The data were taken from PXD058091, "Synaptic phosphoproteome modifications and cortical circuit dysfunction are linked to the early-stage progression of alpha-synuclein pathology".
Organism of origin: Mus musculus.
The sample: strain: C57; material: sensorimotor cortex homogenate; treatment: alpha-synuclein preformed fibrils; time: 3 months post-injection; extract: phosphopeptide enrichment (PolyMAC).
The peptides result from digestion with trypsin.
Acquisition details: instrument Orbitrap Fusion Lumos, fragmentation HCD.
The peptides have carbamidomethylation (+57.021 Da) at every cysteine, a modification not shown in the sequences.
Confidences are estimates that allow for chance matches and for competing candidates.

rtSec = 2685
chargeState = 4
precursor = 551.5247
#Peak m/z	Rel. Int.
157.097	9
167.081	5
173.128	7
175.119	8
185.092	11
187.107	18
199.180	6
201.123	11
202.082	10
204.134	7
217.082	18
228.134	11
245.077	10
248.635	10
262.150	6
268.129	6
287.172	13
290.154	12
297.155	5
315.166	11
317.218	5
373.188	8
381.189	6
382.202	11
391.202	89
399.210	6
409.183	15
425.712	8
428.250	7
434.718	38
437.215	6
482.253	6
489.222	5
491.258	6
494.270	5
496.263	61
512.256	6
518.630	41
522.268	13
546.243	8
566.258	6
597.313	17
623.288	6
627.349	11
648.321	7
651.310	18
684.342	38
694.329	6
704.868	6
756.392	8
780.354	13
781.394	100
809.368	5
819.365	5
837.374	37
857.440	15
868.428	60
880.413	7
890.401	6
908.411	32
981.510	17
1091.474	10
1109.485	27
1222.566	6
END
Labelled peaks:
m/z 175.119: y1
m/z 262.150: y2
m/z 399.210: y3
m/z 496.263: y4
m/z 248.635: y4++
m/z 597.313: y5
m/z 684.342: y6
m/z 781.394: y7
m/z 391.202: y7++
m/z 868.428: y8
m/z 434.718: y8++
m/z 981.510: y9
m/z 491.258: y9++
m/z 409.183: b4
m/z 522.268: b5
m/z 651.310: b6
m/z 780.354: b7
m/z 837.374: b8
m/z 908.411: b9
m/z 1109.485: b12
m/z 1222.566: b13
m/z 290.154: y5-H2O++
m/z 425.712: y8-H2O++
m/z 482.253: y9-H2O++
m/z 819.365: b8-H2O
m/z 890.401: b9-H2O
m/z 489.222: b10-H2O++
m/z 1091.474: b12-H2O
m/z 546.243: b12-H2O++
m/z 187.107: a2
m/z 381.189: a4
m/z 494.270: a5
m/z 880.413: a9
m/z 157.097: internal VG
m/z 167.081: internal SP-H2O
m/z 173.128: internal LS-CO
m/z 185.092: internal SP
m/z 201.123: internal LS
m/z 202.082: internal SGG
m/z 228.134: internal GGL
m/z 315.166: internal SGGL
m/z 437.215: internal GHLE
Proposed sequence: DVGHLEEGASGGLLSPSTPHSR (99%)
Formula: C92H147N29O34 | Monoisotopic mass: 2202.0665 Da | Intensity explained: 79% | Bond coverage: 16 of 21 | Protein: 182 kDa tankyrase-1-binding protein (Tnks1bp1, P58871) | Location: 1008-1029 | Organism: Mus musculus | Measured neutral mass: 2202.070 Da | Order not shown by the fragments: D1-H4, S10-G12
Likely co-fragmented peptide: DETEFYLGK (2+, m/z 551.26): y2 204.134, b2 245.077, y3 317.218, y5 627.349, y6 756.392, y7 857.440